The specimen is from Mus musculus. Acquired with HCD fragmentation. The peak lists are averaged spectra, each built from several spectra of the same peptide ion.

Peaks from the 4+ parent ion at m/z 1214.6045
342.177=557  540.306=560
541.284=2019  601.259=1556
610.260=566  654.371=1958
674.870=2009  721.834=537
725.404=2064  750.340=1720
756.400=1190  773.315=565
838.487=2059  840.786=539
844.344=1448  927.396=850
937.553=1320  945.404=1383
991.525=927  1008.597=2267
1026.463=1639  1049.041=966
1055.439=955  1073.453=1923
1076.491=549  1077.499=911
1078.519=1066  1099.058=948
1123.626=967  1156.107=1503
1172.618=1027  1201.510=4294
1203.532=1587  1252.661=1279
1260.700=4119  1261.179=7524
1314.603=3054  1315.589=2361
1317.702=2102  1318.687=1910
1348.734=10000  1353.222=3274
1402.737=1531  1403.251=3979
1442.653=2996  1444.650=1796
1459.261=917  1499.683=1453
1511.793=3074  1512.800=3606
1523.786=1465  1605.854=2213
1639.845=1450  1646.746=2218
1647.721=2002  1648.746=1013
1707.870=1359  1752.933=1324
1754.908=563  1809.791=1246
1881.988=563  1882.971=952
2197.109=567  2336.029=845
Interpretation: IYEDHDATQQLQGFYNQVANPLLTDVELQYPQDAVLALTQHR
Match probability: 0.99
Calculated monoisotopic mass: 4854.3889 Da; Matched intensity: 75%; Cleavages seen: 27 of 41; Protein: Inter-alpha-trypsin inhibitor heavy chain H1 (Itih1, Q61702); Residues: 455-496; Organism: Mus musculus; Stretches of unproven order: I1-D6, N16-Q17, P21-L23, T24-V26, P31-Q32, T39-R42
Peak annotations:
342.177,internal NQV
540.306,internal PLLTD
541.284,y4
601.259,b10²⁺
654.371,y5
674.870,y12²⁺
721.834,b12²⁺
725.404,y6
750.340,b13²⁺
756.400,y13²⁺
773.315,b6
838.487,y7
840.786,y22³⁺
844.344,b7
927.396,b8-H2O
937.553,y8
945.404,b8
1008.597,y9
1026.463,b17²⁺
1055.439,b9-H2O
1073.453,b9
1099.058,y19²⁺
1123.626,y10
1201.510,b10
1260.700,y22²⁺
1314.603,b11
1315.589,b11 iso1
1317.702,y23²⁺
1348.734,y12
1353.222,y24²⁺
1402.737,y25²⁺
1403.251,y25²⁺ iso1
1442.653,b12
1499.683,b13
1511.793,y13
1512.800,y13 iso1
1523.786,y27²⁺
1639.845,y14
1646.746,b14
1752.933,y15
1809.791,b15
1881.988,y16
1882.971,y33-H2O²⁺
2197.109,y19
2336.029,b20